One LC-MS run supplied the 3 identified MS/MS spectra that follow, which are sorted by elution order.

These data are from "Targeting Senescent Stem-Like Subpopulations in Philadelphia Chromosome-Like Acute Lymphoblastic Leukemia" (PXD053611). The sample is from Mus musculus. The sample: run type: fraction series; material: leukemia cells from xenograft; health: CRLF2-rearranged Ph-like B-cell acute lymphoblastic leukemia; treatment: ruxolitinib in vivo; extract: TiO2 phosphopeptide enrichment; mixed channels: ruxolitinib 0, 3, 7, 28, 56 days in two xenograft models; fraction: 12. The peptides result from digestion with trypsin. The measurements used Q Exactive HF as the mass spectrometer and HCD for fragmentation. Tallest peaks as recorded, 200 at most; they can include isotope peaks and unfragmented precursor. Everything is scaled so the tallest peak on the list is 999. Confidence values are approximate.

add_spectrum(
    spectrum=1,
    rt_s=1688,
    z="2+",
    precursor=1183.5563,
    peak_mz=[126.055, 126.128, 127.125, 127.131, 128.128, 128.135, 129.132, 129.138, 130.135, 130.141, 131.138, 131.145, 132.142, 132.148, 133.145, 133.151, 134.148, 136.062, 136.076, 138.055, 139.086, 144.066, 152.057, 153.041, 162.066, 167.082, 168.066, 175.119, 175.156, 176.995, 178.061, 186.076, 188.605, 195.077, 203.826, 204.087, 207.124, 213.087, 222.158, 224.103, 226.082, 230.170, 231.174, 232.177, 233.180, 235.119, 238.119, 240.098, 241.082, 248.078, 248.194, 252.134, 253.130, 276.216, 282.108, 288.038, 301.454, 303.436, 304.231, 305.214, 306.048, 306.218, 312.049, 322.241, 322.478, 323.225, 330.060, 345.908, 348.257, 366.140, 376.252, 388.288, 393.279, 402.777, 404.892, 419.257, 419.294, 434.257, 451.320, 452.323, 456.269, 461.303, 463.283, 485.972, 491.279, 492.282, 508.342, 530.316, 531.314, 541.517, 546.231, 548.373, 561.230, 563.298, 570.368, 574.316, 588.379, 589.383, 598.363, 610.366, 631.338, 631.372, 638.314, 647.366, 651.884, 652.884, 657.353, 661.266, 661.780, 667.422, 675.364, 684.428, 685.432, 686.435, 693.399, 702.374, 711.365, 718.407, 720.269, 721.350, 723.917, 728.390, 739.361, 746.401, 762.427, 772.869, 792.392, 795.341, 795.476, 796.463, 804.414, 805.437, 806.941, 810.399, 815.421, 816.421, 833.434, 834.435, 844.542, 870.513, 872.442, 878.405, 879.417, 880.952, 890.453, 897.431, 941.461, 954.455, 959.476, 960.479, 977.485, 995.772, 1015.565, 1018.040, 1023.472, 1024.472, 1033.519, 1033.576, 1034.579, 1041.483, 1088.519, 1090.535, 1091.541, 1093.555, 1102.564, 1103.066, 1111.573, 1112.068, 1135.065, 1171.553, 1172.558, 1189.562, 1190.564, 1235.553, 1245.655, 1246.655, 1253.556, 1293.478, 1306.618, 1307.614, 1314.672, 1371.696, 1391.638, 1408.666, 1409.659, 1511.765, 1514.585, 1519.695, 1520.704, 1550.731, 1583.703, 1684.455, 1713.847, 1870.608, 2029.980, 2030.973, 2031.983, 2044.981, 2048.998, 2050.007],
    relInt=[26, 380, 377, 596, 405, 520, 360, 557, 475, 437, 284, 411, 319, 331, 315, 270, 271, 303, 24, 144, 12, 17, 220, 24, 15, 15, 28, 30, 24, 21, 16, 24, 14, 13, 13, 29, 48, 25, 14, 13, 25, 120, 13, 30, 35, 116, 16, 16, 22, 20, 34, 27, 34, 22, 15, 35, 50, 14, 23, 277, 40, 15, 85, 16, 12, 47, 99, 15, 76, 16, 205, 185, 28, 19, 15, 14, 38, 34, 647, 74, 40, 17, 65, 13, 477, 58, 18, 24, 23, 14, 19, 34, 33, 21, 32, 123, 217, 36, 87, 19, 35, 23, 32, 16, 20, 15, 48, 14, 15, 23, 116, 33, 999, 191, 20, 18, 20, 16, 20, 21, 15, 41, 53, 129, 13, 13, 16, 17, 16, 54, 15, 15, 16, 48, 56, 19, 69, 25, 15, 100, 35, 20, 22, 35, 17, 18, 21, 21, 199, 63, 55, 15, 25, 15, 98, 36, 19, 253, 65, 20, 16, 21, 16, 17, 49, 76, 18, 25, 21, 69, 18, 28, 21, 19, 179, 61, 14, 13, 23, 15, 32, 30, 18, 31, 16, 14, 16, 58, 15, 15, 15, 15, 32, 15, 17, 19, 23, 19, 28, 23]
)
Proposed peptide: [TMTpro]-ADM[Oxidation]TASGS[Phospho]PDYGQPHK[TMTpro]
How sure: firm
Calculated mass: 2365.0907 Da; Backbone bonds with an ion: 13 of 15
Identified fragments: 451.32 y1 | 588.38 y2 | 685.43 y3 | 870.51 y5 | 1033.58 y6 | 1245.66 y8 | 376.25 b1 | 491.28 b2 | 638.31 b3 | 739.36 b4 | 810.40 b5 | 897.43 b6 | 954.46 b7 | 570.37 y2-18 | 667.42 y3-18 | 795.48 y4-18 | 796.46 y4-17 | 1314.67 y9-98 | 1371.70 y10-98 | 574.32 b3-64 | 675.36 b4-64 | 721.35 b4-18 | 746.40 b5-64 | 792.39 b5-18 | 833.43 b6-64 | 879.42 b6-18 | 890.45 b7-64 | 1023.47 b8-98 | 1235.55 b10-98 | 1583.70 b13-98 | 348.26 a1 | 463.28 a2 | 711.37 a4 | 207.12 PH-28 internal | 213.09 PD internal | 235.12 PH internal | 561.23 PDYGQ internal | 136.08 immonium Y | 305.21 cleaved tag | 126.13 reporter | 127.13 reporter | 127.13 reporter | 128.13 reporter | 128.14 reporter | 129.13 reporter | 129.14 reporter | 130.14 reporter | 130.14 reporter | 131.14 reporter | 131.15 reporter | 132.14 reporter | 132.15 reporter | 133.15 reporter | 133.15 reporter | 134.15 reporter | 306.22 cleaved tag iso1 | 452.32 y1 iso1 | 492.28 b2 iso1 | 589.38 y2 iso1 | 686.44 y3 iso1 | 834.44 b6-64 iso1 | 1024.47 b8-98 iso1 | 1034.58 y6 iso1 | 1246.66 y8 iso1

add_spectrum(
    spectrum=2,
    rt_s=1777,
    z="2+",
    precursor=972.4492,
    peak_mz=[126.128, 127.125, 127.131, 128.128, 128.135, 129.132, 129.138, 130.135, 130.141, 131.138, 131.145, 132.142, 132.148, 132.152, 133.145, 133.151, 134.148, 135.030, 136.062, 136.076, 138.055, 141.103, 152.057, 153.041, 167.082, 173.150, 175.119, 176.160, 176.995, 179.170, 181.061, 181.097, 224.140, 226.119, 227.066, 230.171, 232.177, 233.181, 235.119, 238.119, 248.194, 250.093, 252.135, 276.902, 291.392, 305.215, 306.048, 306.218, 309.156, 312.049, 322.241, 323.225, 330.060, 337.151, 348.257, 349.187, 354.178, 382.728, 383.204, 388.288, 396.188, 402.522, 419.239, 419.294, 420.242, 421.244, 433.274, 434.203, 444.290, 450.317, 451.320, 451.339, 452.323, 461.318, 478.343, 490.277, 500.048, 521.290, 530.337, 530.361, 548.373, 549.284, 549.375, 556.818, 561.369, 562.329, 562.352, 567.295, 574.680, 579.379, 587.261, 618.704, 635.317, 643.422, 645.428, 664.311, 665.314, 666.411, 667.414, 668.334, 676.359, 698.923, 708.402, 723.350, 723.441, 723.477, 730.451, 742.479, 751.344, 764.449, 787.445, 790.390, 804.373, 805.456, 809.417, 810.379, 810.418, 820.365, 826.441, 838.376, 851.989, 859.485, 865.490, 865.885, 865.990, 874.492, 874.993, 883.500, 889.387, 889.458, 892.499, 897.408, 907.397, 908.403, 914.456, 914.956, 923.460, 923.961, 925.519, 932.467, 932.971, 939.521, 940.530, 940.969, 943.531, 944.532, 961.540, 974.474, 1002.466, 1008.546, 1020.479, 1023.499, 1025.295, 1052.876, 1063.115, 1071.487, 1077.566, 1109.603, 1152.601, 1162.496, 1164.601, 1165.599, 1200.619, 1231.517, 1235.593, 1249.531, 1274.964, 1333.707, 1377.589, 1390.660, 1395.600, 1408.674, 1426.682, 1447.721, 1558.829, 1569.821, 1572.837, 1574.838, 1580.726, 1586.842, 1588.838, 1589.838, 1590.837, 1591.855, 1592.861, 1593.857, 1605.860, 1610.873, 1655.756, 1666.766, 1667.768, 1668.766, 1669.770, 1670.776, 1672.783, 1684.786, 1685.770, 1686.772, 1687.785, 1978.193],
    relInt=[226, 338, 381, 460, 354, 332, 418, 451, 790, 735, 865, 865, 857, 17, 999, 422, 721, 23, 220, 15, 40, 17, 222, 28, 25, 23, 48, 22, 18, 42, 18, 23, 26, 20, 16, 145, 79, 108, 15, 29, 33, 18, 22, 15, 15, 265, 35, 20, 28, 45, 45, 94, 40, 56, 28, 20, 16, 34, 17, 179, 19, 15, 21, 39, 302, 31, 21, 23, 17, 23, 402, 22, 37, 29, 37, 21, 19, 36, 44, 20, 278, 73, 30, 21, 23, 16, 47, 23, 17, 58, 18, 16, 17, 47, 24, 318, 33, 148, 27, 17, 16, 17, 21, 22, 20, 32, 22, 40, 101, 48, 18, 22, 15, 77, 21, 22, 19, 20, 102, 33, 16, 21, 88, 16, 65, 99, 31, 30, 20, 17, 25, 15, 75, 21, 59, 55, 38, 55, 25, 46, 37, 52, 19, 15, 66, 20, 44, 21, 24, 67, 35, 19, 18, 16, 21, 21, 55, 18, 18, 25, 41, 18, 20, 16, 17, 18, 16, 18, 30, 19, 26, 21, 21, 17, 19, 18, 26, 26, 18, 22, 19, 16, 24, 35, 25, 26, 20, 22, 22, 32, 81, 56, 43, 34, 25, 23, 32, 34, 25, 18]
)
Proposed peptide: [TMTpro]-DEDSSS[Phospho]LC[Carbamidomethyl]SQK[TMTpro]
How sure: firm
Calculated mass: 1942.8840 Da; Backbone bonds with an ion: 10 of 10
Identified fragments: 451.32 y1 | 579.38 y2 | 666.41 y3 | 826.44 y4 | 939.52 y5 | 420.24 b1 | 549.28 b2 | 664.31 b3 | 751.34 b4 | 838.38 b5 | 561.37 y2-18 | 562.35 y2-17 | 809.42 y4-17 | 1008.55 y6-98 | 1426.68 y10-98 | 820.37 b5-18 | 907.40 b6-98 | 1020.48 b7-98 | 521.29 a2 | 723.35 a4 | 810.38 a5 | 923.46 precursor-98(2+) | 305.22 cleaved tag | 126.13 reporter | 127.13 reporter | 127.13 reporter | 128.13 reporter | 128.14 reporter | 129.13 reporter | 129.14 reporter | 130.14 reporter | 130.14 reporter | 131.14 reporter | 131.15 reporter | 132.14 reporter | 132.15 reporter | 132.15 reporter | 133.15 reporter | 133.15 reporter | 134.15 reporter | 306.22 cleaved tag iso1 | 421.24 b1 iso1 | 452.32 y1 iso1 | 665.31 b3 iso1 | 667.41 y3 iso1 | 810.42 y4-17 iso1 | 908.40 b6-98 iso1 | 923.96 precursor-98(2+) iso1 | 940.53 y5 iso1

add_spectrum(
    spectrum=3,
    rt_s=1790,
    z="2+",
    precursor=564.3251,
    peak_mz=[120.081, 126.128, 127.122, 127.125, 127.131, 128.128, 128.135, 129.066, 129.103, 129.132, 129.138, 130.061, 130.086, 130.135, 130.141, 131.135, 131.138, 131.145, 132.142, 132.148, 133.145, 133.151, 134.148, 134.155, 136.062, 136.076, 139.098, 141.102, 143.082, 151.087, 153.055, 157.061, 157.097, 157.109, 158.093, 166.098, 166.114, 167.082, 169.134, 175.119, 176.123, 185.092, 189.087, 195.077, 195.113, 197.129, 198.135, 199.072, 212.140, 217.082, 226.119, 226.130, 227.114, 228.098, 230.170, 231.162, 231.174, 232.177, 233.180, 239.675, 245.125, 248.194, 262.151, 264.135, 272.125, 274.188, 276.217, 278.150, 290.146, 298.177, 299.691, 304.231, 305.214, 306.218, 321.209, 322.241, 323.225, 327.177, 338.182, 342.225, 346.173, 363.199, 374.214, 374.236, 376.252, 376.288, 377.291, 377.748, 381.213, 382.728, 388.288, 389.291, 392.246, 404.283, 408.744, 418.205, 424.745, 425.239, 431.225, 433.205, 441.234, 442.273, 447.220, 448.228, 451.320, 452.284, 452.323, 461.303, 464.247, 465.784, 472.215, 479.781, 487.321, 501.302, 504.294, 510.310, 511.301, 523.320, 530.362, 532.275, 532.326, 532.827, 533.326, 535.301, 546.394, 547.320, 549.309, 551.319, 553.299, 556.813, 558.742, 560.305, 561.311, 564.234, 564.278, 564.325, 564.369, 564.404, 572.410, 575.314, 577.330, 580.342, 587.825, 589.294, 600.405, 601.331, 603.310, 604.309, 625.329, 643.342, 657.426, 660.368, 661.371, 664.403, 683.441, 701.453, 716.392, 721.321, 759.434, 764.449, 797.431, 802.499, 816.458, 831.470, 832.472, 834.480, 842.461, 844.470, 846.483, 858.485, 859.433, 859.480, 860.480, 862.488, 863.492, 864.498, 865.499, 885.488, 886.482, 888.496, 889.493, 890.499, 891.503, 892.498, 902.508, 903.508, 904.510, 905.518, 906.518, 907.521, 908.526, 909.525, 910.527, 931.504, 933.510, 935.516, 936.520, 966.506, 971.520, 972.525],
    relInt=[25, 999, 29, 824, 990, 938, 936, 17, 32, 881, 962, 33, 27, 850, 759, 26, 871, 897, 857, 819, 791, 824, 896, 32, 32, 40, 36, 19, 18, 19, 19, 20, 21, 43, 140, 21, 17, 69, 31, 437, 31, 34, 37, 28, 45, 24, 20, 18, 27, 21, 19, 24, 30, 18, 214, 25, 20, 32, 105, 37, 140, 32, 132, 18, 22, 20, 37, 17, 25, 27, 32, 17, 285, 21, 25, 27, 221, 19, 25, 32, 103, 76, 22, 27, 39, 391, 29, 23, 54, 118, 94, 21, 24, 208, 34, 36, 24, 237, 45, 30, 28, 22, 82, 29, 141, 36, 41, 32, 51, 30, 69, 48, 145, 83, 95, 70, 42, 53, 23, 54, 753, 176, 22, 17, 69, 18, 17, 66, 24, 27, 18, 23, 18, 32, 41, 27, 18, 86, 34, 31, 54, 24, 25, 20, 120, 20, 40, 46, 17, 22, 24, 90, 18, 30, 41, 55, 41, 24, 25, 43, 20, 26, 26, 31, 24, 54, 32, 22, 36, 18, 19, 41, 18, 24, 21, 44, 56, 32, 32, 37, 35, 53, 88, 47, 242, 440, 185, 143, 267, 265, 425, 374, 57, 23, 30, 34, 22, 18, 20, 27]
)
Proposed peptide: [TMTpro]-VM[Oxidation]ITTSR
How sure: firm
Calculated mass: 1126.6341 Da; Backbone bonds with an ion: 6 of 6
Identified fragments: 175.12 y1 | 262.15 y2 | 363.20 y3 | 464.25 y4 | 577.33 y5 | 404.28 b1 | 551.32 b2 | 664.40 b3 | 157.11 y1-18 | 158.09 y1-17 | 245.13 y2-17 | 346.17 y3-17 | 447.22 y4-17 | 560.31 y5-17 | 660.37 y6-64 | 487.32 b2-64 | 600.41 b3-64 | 701.45 b4-64 | 802.50 b5-64 | 935.52 b6-18 | 376.29 a1 | 523.32 a2 | 532.33 precursor-64(2+) | 564.33 precursor(2+) | 305.21 cleaved tag | 126.13 reporter | 127.12 reporter | 127.13 reporter | 127.13 reporter | 128.13 reporter | 128.14 reporter | 129.13 reporter | 129.14 reporter | 130.14 reporter | 130.14 reporter | 131.14 reporter | 131.14 reporter | 131.15 reporter | 132.14 reporter | 132.15 reporter | 133.15 reporter | 133.15 reporter | 134.15 reporter | 134.16 reporter | 176.12 y1 iso1 | 306.22 cleaved tag iso1 | 377.29 a1 iso1 | 532.83 precursor-64(2+) iso1 | 533.33 precursor-64(2+) iso2 | 661.37 y6-64 iso1 | 936.52 b6-18 iso1